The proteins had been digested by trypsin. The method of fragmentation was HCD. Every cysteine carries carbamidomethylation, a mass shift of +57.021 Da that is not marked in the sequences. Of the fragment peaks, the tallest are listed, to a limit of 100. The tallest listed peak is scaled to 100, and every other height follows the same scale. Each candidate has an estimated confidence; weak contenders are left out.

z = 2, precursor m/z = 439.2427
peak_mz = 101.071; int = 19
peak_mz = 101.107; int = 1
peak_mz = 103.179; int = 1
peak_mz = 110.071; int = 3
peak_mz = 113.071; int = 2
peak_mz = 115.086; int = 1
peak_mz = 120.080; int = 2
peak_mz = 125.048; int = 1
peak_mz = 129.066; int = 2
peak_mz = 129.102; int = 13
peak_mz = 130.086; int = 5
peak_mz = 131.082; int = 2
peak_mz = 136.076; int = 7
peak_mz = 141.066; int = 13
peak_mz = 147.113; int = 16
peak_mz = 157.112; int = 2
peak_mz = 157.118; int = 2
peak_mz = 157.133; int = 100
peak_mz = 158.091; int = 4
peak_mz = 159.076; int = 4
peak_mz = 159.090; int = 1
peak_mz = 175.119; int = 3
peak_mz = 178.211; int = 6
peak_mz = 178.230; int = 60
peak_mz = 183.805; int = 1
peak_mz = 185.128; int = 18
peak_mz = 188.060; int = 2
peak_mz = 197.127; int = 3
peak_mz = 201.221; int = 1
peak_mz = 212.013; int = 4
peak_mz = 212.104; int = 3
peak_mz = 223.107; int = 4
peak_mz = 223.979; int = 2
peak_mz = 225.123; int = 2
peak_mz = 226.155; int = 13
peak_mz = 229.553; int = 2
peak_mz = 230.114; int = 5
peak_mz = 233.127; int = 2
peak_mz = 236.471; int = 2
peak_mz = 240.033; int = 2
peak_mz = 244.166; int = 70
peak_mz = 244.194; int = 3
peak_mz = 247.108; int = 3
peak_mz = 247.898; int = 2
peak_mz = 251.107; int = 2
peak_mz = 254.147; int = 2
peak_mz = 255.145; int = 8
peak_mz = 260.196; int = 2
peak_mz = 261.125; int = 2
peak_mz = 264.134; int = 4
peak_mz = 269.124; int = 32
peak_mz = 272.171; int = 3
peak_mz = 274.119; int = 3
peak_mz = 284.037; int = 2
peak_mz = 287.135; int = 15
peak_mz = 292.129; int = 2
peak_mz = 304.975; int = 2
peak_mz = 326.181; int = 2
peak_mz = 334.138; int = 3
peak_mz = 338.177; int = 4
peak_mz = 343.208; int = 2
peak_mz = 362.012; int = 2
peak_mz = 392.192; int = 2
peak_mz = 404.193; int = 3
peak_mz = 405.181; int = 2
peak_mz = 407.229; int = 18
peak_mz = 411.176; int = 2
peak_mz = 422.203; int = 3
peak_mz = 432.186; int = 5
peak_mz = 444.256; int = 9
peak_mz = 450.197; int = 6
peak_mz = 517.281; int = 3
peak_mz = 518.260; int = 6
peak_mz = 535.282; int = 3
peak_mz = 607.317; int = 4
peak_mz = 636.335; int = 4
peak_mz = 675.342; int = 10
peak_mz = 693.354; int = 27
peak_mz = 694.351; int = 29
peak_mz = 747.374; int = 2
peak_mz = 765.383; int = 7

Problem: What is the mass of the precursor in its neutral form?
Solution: 876.471 Da. Working: subtract the proton mass 1.00728 from the m/z, then multiply by 2.

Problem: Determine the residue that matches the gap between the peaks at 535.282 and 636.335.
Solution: Gap: 101.053 | Match: threonine (T) | Residue mass: 101.048

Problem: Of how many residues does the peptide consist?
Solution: 8 amino acid residues.

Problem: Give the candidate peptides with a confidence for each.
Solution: ALGTQYPK (very strong)

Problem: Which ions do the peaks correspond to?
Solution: imm. Q at 101.07; imm. K at 101.11; y1-H2O at 129.10; y1-NH3 at 130.09; int GT-CO at 131.08; imm. Y at 136.08; int GT-H2O at 141.07; y1 at 147.11; a2 at 157.13; int GT at 159.08; b2 at 185.13; int TQ-H2O at 212.10; y2-H2O at 226.16; int TQ at 230.11; int YP-CO at 233.13; y2 at 244.17; int YP at 261.13; int QY-CO at 264.13; int GTQ-H2O at 269.12; int GTQ at 287.14; int QY at 292.13; y6-H2O++ at 338.18; y3 at 407.23; int GTQY at 450.20; y4-H2O at 517.28; y4-NH3 at 518.26; y4 at 535.28; y5 at 636.34; y6-H2O at 675.34; y6 at 693.35

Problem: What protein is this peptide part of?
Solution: PWWP domain-containing protein 3 (PDP3, Q9FNE4), residues 636 to 643 (shared; other genes: 4).